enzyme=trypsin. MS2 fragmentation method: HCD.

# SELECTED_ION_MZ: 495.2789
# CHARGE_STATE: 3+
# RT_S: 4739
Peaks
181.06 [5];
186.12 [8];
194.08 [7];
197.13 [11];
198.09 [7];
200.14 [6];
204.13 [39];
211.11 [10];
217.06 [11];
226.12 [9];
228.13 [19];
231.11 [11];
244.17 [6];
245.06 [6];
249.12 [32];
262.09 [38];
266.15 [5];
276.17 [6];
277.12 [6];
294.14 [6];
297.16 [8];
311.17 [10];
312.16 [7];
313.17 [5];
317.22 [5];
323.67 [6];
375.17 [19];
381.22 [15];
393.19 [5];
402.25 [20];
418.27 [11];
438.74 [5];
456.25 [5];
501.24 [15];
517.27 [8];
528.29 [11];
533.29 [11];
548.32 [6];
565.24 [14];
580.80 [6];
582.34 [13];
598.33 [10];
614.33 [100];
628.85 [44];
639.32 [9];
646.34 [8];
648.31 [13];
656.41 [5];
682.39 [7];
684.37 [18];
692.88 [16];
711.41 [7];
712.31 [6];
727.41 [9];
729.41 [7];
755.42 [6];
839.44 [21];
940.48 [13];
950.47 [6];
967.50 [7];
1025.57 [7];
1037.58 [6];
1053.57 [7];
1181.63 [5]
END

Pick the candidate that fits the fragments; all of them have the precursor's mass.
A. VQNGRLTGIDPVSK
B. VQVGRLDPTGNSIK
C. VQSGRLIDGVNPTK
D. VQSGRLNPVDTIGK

Answer: D, VQSGRLNPVDTIGK.

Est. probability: 0.99
Matched peaks:
204.13	y2
317.22	y3
418.27	y4
533.29	y5
729.41	y7
628.85	y12^2+
692.88	y13^2+
228.13	b2
528.29	b5
755.42	b7
186.12	y2-H2O
684.37	y13-NH3^2+
211.11	b2-NH3
297.16	b3-H2O
200.14	a2
311.17	internal-NPV
312.16	internal-PVD
Likely also present: ARELQLEPM(+15.99)VQR (3+), giving y3 402.25, b5 598.33, y5 646.34, b6 711.41